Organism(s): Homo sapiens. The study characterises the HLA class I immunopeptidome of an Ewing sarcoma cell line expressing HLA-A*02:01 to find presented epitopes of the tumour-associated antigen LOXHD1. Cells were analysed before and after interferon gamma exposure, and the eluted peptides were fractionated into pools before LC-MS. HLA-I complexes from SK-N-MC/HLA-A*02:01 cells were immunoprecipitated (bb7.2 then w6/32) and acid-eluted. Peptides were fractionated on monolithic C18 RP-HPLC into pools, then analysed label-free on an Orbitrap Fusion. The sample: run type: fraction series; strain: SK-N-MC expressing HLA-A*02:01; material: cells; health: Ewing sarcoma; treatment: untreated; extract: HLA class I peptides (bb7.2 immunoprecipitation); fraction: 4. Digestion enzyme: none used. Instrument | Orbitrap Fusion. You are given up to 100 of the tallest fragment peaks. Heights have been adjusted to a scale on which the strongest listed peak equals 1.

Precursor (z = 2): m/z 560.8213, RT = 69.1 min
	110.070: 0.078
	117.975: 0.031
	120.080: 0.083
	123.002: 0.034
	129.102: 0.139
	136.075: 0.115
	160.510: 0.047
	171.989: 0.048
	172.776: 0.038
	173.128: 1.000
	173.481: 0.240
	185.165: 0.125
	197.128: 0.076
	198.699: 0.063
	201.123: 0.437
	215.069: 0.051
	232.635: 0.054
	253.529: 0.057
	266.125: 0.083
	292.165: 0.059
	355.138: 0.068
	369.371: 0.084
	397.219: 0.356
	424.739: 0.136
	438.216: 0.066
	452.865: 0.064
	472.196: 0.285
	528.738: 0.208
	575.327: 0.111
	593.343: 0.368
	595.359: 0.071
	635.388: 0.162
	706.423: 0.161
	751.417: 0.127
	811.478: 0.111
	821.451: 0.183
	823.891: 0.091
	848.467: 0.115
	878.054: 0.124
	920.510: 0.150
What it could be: {"SIVDLPVHQL": "99%"}
Monoisotopic mass: 1119.6288 Da | Matched intensity: 46% | Bond coverage: 5 of 9 | From protein: F-box/WD repeat-containing protein 7 (FBXW7, Q969H0) | Organism: Homo sapiens | Measured neutral mass: 1119.628 Da | Order not fixed by the main ion series: S1-I2, P6-V7, H8-L10
Explained peaks:
| m/z | ion |
|---|---|
| 110.070 | immonium H |
| 173.128 | a2 |
| 197.128 | PV internal |
| 201.123 | b2 |
| 266.125 | HQ internal |
| 397.219 | y3 |
| 593.343 | y5 |
| 706.423 | y6 |
| 821.451 | y7 |